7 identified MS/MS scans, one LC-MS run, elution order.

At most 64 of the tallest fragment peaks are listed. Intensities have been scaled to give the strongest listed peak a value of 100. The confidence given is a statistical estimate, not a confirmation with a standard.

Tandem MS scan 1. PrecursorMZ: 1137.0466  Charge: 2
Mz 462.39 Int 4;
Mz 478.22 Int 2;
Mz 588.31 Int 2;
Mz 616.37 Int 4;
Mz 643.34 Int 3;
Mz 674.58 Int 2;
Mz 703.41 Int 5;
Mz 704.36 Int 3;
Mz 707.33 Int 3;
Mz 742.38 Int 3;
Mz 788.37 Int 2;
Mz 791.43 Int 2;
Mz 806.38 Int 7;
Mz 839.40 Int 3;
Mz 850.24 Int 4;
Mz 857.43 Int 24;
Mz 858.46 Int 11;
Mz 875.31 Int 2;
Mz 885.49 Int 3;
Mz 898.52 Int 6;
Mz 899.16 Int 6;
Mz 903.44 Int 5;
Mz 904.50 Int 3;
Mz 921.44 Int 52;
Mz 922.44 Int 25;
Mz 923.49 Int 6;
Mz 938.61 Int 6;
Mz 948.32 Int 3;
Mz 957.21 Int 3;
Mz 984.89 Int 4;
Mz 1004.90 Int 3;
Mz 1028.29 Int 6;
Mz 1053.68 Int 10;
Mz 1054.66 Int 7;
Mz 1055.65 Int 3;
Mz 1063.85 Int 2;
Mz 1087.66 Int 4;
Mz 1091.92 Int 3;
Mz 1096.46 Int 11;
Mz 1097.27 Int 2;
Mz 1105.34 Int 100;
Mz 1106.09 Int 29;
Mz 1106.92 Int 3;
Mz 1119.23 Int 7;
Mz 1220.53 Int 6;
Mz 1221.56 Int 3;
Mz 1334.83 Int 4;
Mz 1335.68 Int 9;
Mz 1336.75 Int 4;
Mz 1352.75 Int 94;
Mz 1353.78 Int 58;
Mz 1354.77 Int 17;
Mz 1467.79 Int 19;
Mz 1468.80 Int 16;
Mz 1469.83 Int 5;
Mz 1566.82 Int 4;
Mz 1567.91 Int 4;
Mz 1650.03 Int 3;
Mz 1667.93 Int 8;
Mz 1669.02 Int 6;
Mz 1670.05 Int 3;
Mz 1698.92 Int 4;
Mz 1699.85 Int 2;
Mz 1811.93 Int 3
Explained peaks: 462.39 is y4; 478.22 is b5; 588.31 is b6-H2O; 674.58 is y6; 707.33 is b7; 788.37 is b8-H2O; 806.38 is b8; 898.52 is y16++; 903.44 is b9-H2O; 921.44 is b9; 922.44 is b9 M+1; 938.61 is y8; 1053.68 is y9; 1054.66 is y9 M+1; 1087.66 is b11-H2O; 1105.34 is b11; 1220.53 is b12; 1221.56 is b12 M+1; 1334.83 is y12-H2O; 1335.68 is b13 or y12-NH3; 1352.75 is y12; 1353.78 is y12 M+1; 1467.79 is y13; 1468.80 is y13 M+1; 1566.82 is y14; 1567.91 is y14 M+1; 1667.93 is y15; 1669.02 is y15 M+1; 1811.93 is b17
Interpretation: M[Oxidation]ASGDKTVDPSDDTYVLTLTK (prob. 99%)
Organism: Clostridioides difficile

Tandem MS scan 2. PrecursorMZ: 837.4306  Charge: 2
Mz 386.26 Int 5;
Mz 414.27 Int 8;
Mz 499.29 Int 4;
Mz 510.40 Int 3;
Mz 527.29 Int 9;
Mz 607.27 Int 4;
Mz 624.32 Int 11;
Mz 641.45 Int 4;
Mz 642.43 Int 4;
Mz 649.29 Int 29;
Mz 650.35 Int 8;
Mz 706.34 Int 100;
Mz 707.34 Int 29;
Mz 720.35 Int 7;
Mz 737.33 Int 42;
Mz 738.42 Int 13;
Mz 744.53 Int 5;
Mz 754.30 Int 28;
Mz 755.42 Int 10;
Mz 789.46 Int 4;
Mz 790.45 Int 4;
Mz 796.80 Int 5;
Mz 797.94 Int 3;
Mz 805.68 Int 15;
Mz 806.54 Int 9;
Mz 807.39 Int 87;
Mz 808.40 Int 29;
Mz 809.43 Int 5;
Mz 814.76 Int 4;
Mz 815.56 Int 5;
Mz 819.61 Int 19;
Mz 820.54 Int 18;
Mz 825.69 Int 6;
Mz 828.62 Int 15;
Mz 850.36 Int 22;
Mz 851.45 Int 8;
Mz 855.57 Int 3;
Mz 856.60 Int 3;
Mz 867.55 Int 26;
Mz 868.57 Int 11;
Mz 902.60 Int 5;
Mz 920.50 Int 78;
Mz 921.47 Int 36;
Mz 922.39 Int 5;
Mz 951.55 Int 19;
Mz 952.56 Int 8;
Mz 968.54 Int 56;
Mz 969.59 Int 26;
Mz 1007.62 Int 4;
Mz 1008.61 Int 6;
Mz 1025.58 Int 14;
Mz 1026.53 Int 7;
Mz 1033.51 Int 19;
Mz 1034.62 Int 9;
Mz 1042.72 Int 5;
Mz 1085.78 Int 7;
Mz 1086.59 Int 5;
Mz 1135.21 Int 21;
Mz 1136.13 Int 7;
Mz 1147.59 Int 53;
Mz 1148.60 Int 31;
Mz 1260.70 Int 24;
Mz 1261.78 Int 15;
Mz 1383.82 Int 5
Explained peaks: 386.26 is a4; 414.27 is b4; 499.29 is a5; 510.40 is b5-NH3; 527.29 is b5; 624.32 is b6-NH3; 641.45 is b6; 649.29 is y6; 650.35 is y6 M+1; 706.34 is y7; 707.34 is y7 M+1; 737.33 is b7-NH3; 738.42 is b7-NH3 M+1; 744.53 is y14++; 754.30 is b7; 755.42 is b7 M+1; 789.46 is y8-H2O; 790.45 is y8-NH3; 807.39 is y8; 808.40 is y8 M+1; 828.62 is parent-H2O++; 867.55 is b8; 868.57 is b8 M+1; 902.60 is y9-H2O; 920.50 is y9; 921.47 is y9 M+1; 951.55 is b9-NH3; 952.56 is b9-NH3 M+1; 968.54 is b9; 969.59 is b9 M+1; 1007.62 is b10-H2O; 1008.61 is b10-NH3; 1025.58 is b10; 1026.53 is b10 M+1; 1033.51 is y10; 1034.62 is y10 M+1; 1147.59 is y11; 1148.60 is y11 M+1; 1260.70 is y12; 1261.78 is y12 M+1; 1383.82 is b13
Interpretation: GENIINIITGPNM[Oxidation]SGK (prob. 99%)
Organism: Clostridioides difficile

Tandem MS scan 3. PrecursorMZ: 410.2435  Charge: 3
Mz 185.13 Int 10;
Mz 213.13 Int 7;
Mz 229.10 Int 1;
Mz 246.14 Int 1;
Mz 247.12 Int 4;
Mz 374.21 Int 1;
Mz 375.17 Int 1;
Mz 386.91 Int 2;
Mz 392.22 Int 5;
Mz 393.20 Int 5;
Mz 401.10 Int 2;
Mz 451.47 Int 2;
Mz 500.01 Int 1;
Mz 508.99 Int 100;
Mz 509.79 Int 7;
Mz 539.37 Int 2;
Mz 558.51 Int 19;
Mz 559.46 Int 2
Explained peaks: 185.13 is a2; 213.13 is b2; 386.91 is y7++; 508.99 is y9++; 558.51 is y10++
Interpretation: LVDELADVVKK (prob. 99%)
Organism: Clostridioides difficile

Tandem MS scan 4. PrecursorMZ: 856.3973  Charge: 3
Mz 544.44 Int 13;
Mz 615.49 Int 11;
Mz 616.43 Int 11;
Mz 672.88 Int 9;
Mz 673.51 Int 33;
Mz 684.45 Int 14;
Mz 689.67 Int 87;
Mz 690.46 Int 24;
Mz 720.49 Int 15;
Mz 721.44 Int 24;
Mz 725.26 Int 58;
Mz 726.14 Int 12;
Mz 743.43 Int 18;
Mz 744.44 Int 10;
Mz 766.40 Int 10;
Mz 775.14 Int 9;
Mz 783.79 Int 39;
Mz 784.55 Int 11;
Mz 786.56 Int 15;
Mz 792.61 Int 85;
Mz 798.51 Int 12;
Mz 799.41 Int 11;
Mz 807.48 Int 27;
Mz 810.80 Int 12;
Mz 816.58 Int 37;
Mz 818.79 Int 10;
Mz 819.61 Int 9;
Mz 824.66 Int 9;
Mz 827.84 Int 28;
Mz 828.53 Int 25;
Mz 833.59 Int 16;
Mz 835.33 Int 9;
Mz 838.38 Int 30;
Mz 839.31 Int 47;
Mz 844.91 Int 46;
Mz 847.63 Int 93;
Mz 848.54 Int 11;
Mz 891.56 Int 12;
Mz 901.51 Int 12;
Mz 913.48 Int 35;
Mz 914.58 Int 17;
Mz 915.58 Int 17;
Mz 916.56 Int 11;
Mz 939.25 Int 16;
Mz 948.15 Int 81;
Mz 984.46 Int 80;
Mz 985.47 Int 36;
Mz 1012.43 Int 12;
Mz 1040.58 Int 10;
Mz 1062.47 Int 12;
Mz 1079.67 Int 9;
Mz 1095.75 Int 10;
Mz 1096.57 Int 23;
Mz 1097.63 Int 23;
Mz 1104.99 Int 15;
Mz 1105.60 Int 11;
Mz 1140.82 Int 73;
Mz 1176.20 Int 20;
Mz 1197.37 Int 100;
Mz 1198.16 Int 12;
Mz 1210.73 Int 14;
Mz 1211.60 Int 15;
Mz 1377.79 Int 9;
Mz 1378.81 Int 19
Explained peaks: 544.44 is y5; 673.51 is y6; 684.45 is b13++; 766.40 is b7; 786.56 is y7; 792.61 is y15++; 827.84 is y16++; 891.56 is b17++; 901.51 is y17++; 913.48 is b8; 914.58 is b8 M+1; 948.15 is b18++; 984.46 is b9; 985.47 is b9 M+1; 1012.43 is b19++; 1104.99 is b21++; 1140.82 is b22++; 1197.37 is b23++
Interpretation: GPDGFEYFAPANTDANNIEGQAIR (prob. 90%)

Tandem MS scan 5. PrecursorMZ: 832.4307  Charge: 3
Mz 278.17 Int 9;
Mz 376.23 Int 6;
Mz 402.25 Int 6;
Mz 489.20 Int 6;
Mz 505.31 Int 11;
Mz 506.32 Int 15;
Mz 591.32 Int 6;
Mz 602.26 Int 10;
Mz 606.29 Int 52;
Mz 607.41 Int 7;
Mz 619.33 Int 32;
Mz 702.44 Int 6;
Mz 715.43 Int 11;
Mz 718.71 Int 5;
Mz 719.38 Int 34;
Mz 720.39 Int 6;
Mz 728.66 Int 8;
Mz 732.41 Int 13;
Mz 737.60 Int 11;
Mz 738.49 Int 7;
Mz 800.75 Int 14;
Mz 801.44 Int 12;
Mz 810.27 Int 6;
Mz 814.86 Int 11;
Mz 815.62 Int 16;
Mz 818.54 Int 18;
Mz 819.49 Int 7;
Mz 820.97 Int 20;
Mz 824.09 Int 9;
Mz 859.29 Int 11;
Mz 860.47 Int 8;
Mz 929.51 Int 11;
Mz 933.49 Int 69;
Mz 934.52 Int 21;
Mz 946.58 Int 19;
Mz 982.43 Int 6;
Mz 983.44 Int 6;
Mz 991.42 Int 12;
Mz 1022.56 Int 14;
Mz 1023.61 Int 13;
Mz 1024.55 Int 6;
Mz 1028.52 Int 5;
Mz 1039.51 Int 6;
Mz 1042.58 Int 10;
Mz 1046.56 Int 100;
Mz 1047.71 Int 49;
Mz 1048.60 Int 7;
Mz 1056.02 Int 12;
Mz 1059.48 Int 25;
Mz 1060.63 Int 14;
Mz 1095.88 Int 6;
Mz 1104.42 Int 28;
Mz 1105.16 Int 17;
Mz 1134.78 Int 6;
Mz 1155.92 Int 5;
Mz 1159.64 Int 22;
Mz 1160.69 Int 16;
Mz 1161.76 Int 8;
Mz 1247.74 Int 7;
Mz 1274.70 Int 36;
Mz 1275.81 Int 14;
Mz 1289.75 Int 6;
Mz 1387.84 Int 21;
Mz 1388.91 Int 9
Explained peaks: 402.25 is y3; 505.31 is a5; 606.29 is a6; 737.60 is b13++; 859.29 is y7; 860.47 is y7 M+1; 991.42 is b17++; 1022.56 is y8; 1046.56 is y17-H2O++; 1056.02 is y17++; 1104.42 is b19++; 1155.92 is y19++
Interpretation: ANSLFTEQELLNIYSQELLNR (prob. 90%)

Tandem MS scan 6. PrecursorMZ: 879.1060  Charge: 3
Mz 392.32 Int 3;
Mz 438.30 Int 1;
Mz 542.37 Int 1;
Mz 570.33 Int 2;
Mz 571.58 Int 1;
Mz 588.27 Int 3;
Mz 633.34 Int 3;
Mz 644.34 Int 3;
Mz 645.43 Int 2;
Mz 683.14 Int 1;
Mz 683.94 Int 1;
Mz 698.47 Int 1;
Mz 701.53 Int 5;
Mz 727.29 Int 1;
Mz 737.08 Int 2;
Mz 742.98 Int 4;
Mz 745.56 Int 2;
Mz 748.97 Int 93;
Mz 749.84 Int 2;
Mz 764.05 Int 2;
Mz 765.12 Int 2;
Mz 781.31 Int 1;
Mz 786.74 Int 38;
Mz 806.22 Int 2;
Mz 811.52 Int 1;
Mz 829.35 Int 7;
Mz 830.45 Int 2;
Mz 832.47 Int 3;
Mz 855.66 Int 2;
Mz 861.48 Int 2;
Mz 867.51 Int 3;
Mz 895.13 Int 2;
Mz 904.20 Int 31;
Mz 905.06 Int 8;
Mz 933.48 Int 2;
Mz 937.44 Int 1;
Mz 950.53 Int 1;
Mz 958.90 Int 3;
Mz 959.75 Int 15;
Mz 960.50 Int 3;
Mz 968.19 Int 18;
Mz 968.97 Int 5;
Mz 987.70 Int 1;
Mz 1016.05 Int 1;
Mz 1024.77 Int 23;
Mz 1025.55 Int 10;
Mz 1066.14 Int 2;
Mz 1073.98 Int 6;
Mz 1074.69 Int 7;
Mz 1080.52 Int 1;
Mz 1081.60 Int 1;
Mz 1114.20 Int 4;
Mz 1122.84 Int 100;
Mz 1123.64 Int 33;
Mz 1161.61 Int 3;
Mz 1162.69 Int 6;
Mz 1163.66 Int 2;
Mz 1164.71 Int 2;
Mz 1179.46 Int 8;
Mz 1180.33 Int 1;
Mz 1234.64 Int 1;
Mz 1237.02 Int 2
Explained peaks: 392.32 is b3; 588.27 is b5; 633.34 is y11++; 644.34 is y5; 645.43 is y5 M+1; 701.53 is b6; 786.74 is y21+++; 806.22 is y14++; 829.35 is b7; 830.45 is b7 M+1; 832.47 is y7; 855.66 is y15++; 904.20 is y16++; 933.48 is y8; 959.75 is y17-NH3++; 968.19 is y17++; 1024.77 is y18++; 1073.98 is y19++; 1122.84 is y20++; 1179.46 is y21++
Interpretation: YDLPVIQPVDETGKFTSTPWEGR (prob. 99%)
Organism: Clostridioides difficile

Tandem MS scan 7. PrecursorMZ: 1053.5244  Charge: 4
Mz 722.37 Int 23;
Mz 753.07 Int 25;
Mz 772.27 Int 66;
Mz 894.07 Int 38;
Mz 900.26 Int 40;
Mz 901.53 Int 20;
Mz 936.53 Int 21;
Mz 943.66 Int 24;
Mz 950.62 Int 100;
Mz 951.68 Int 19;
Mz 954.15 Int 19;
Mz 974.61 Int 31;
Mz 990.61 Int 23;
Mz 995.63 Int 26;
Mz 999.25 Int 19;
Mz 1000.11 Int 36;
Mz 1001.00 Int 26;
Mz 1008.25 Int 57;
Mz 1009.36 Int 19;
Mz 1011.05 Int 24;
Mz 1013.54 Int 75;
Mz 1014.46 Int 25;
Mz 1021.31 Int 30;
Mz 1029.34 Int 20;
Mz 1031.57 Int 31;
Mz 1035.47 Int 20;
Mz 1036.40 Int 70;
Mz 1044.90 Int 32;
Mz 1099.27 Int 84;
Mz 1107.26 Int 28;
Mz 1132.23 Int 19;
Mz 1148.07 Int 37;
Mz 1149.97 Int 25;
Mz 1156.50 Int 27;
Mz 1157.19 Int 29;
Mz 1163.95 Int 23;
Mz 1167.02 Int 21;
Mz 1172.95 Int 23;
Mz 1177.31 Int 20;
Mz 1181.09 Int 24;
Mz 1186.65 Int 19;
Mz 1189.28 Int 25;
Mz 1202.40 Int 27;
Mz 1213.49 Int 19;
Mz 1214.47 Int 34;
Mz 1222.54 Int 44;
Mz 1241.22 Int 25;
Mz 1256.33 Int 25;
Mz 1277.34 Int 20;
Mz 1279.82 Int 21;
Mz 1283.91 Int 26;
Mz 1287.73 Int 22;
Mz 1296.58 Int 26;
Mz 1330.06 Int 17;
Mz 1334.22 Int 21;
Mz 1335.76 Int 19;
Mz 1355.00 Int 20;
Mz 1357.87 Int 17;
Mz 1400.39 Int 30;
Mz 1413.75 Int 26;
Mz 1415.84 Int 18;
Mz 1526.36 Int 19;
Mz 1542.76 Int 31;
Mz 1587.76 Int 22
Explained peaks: 900.26 is y7; 943.66 is y16++; 974.61 is b9; 1000.11 is b18++; 1008.25 is y17++; 1013.54 is y8; 1014.46 is y8 M+1; 1099.27 is b20++; 1107.26 is y19++; 1156.50 is y20++; 1163.95 is b21++; 1213.49 is y10 or y21++; 1334.22 is b24-H2O++; 1413.75 is y12; 1542.76 is b14
Interpretation: TPGDLTFEIINELVDEIVVVEETEIAESILFMMESQK (prob. 90%)
Organism: Clostridioides difficile

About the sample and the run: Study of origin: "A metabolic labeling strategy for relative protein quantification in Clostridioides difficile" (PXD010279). Material from Clostridioides difficile 630 was analysed. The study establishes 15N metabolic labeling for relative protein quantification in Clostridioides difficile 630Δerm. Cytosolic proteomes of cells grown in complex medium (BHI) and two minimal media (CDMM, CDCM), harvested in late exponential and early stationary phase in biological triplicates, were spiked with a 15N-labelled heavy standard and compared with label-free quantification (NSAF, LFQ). Recorded for this sample: strain: 630Δerm; material: cells; extract: cytosolic protein fraction; medium: brain heart infusion (BHI) complex medium; time: late exponential phase; internal standard: 15N-labelled cells grown on 15N-CDCM. Digestion protease: trypsin. Data were collected with CID fragmentation on LTQ Orbitrap Velos. Expect fragment mass errors of up to 0.5 m/z.